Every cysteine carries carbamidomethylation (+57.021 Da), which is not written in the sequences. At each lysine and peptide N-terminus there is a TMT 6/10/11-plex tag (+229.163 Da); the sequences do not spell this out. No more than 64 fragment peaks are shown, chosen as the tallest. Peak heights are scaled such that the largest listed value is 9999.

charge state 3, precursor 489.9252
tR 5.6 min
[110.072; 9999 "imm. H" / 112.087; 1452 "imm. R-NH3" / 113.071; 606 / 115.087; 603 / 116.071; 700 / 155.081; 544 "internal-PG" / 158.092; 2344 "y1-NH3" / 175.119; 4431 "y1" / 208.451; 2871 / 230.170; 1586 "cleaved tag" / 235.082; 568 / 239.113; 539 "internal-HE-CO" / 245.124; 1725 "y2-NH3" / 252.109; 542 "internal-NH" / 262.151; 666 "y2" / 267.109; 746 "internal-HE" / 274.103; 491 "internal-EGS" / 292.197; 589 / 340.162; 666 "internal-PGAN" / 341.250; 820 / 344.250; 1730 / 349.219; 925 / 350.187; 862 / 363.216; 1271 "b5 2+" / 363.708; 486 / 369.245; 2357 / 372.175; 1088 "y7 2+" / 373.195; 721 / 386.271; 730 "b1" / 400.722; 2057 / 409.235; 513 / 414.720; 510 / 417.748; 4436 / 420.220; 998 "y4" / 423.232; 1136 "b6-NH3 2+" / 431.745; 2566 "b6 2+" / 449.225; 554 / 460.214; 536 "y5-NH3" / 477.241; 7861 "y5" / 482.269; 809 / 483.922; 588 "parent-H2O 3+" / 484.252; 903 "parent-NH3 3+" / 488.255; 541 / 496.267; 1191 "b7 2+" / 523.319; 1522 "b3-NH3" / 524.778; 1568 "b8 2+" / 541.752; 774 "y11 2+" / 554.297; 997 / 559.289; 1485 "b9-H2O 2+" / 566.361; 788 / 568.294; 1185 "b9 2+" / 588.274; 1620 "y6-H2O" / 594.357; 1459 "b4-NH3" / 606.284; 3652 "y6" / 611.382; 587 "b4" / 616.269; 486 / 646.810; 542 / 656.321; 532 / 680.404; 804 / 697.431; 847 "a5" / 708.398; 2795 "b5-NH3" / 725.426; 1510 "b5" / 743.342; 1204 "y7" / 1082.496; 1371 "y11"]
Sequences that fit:
1. RPGANHEGSASR	almost certain, 99%
Mods: only the fixed ones; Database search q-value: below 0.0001; Neutral mass: 1466.754 Da

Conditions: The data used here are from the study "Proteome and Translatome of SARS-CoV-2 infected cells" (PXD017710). Species of origin: Homo sapiens. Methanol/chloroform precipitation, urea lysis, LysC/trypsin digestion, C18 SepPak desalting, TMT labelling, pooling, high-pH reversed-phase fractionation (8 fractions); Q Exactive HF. Experimental condition: run type: fraction series; material: cells; fraction: 7. The enzyme used for digestion was trypsin. The fragmentation method was HCD, and the measurements were made on Q Exactive HF.